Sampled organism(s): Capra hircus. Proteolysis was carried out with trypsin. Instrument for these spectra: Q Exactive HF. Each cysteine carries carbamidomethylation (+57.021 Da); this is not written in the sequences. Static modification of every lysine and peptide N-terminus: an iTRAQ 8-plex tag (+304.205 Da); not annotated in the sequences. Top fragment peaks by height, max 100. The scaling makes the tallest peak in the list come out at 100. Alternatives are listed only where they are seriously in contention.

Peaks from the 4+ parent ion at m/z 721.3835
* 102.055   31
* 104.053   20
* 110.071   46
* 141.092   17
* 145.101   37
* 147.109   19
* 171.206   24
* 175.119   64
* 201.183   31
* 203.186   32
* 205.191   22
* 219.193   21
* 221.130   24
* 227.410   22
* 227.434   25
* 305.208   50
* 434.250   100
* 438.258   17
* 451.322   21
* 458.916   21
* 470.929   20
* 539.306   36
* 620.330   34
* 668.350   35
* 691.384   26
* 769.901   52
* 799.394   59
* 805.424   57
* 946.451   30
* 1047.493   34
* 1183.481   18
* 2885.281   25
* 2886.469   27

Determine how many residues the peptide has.
18 residues long.

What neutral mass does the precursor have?
From (m/z − 1.00728) × 4 we get 2881.505 Da.

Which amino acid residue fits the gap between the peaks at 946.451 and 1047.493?
For a gap of 101.042, the match is threonine (T), with residue mass 101.048.

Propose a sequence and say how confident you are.
EWENNKEALLTFMEQVHR
Certainty: 99%

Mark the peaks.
[(175.12, "y1"), (539.31, "y4"), (668.35, "y5"), (799.39, "y6"), (946.45, "y7"), (1047.49, "y8"), (434.25, "b1"), (620.33, "b2"), (769.90, "b7²⁺"), (805.42, "b8²⁺"), (102.06, "immonium E"), (104.05, "immonium M"), (110.07, "immonium H")]